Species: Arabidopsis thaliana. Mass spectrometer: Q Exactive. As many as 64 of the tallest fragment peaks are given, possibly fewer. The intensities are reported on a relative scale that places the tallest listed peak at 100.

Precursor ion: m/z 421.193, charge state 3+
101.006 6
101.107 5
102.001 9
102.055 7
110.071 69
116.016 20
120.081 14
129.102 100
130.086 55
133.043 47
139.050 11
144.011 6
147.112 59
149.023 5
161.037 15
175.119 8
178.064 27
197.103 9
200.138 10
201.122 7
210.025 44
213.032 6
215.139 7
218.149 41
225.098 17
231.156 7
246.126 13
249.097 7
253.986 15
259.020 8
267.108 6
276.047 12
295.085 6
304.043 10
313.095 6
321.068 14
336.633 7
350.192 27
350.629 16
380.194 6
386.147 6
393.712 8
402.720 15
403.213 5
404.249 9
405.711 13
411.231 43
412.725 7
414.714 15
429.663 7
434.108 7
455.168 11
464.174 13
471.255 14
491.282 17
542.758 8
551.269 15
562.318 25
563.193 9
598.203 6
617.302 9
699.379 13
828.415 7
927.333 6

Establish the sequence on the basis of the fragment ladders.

Precursor at m/z 421.193 and 3+, hence neutral mass 1260.557 Da.

The y series is read from the C-terminus and starts from water plus a proton (19.018):
y1 147.112: +128.094 = K
y2 218.149: +71.037 = A
y4 404.249: +186.100 = a gap consistent with S + V
y5 491.282: +87.033 = S
y6 562.318: +71.036 = A
y7 699.379: +137.061 = H
y8 828.415: +129.036 = E
From the last y ion to the whole peptide (MH+): 433.15 = unidentified residues

b series, N-terminal residue first, counted from a proton (1.007):
b2 321.068: +320.061 = possibly C(+57.02) + C(+57.02)
b4 563.193: +242.125 = a gap consistent with E + L/I, or K + N

From b 321.068, y 828.415 and the neutral mass: 113.09 = L/I

Result: [320.061]LEHAS[186.100]AK, incomplete where a mass is shown. Read L as L or I.

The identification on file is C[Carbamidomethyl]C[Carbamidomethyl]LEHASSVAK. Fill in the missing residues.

The gap of 320.061 is C[Carbamidomethyl]C[Carbamidomethyl], calculated 320.061.
The gap of 186.100 is SV, calculated 186.100.
The peptide's calculated mass is 1260.559 Da.

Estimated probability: 99%
Interpreted peaks: 147.11: y1 +K; 218.15: y2 +A; 404.25: y4 +SV; 491.28: y5 +S; 562.32: y6 +A; 699.38: y7 +H; 350.19: y7++; 828.42: y8 +E; 414.71: y8++; 471.26: y9++ +L; 551.27: y10++ +C[Carbamidomethyl]; 321.07: b2 +C[Carbamidomethyl]C[Carbamidomethyl]; 563.19: b4 +LE; 350.63: b5++ +H; 386.15: b6++ +A; 429.66: b7++ +S; 129.10: y1-H2O; 130.09: y1-NH3; 200.14: y2-H2O; 201.12: y2-NH3; 405.71: y8-H2O++; 542.76: y10-NH3++; 927.33: b8-H2O; 464.17: b8-H2O++; 133.04: a1; 249.10: internal EH-H2O; 267.11: internal EH; 380.19: internal LEH; 101.11: imm. K; 102.06: imm. E; 110.07: imm. H